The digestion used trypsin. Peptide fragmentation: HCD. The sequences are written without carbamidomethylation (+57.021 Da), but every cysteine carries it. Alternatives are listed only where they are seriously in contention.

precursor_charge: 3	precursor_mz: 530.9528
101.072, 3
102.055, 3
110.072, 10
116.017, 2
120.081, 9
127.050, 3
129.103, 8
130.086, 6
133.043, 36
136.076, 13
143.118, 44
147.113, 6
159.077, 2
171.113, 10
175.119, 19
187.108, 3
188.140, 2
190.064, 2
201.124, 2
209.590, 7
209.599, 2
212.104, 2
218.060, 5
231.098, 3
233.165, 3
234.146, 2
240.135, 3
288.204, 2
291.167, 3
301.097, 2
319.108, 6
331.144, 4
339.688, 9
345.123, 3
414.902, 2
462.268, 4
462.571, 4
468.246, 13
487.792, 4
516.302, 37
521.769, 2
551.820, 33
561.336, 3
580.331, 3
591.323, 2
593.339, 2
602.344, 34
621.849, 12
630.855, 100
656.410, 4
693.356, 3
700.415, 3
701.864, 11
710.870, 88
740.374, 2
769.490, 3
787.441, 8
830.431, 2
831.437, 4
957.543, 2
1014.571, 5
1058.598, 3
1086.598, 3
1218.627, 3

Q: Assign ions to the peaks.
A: 630.855 = y(13)++, 710.870 = y(14)++, 143.118 = a(2), 516.302 = y(10)++, 133.043 = imm C(cam), 602.344 = y(12)++, 551.820 = y(11)++, 175.119 = y(1), 621.849 = y(13)-H2O++, 701.864 = y(14)-H2O++, 171.113 = b(2), 787.441 = y(7)-NH3, 319.108 = internal CGT, 218.060 = internal CG, 1014.571 = y(10)-NH3, 487.792 = y(9)++, 331.144 = b(3), 462.268 = y(4), 187.108 = internal VS, 561.336 = y(5), 700.415 = y(6)-NH3, 593.339 = y(12)-H2O++, 159.077 = internal GT, 301.097 = internal CGT-H2O, 288.204 = y(2), 190.064 = internal CG-CO, 201.124 = internal IS, 957.543 = y(9)-NH3

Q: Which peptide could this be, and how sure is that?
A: GLCGTAGGISRVSSIR
Confidence: 0.99

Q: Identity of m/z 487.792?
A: The peak at m/z 487.792 belongs to y(9)++, i.e. the last 9 residues (GISRVSSIR), charge 2+.

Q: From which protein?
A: Keratin, type I cuticular Ha6 (KRT36, O76013), residues 17 to 32.

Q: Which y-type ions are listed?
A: y1, y2, y4, y5, y9, y10, y11, y12, y13 and y14.

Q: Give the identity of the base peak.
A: The peak at m/z 630.855 belongs to y(13)++, i.e. the last 13 residues (GTAGGISRVSSIR), charge 2+.